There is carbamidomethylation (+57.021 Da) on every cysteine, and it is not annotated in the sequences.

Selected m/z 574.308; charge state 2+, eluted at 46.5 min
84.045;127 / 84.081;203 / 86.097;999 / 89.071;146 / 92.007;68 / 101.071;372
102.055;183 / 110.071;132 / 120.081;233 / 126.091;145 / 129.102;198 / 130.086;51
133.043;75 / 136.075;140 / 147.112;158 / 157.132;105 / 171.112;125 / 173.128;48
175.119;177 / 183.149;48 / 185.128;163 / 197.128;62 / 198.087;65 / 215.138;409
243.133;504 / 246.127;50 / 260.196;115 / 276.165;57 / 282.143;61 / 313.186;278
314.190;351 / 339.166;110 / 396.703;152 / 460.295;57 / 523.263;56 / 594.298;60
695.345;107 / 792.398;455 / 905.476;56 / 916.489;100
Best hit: LELPTAGYQR [high, 99%]
Calculated mass: 1146.6033 Da
Intensity explained: 54%
Species: Phaeocystis antarctica
Order not fixed by the main ion series: L1-E2, G7-Q9
Explained peaks: 84.045 E-H2O immonium, 86.097 L/I immonium, 101.071 Q immonium, 102.055 E immonium, 136.075 Y immonium, 175.119 y1, 215.138 a2, 243.133 b2, 396.703 y7++, 523.263 y4, 594.298 y5, 695.345 y6, 792.398 y7, 905.476 y8

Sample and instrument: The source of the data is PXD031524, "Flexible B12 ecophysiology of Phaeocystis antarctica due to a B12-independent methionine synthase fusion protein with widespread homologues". Organism(s): Phaeocystis antarctica. Protease used: trypsin. Note that the instrument was Q Exactive.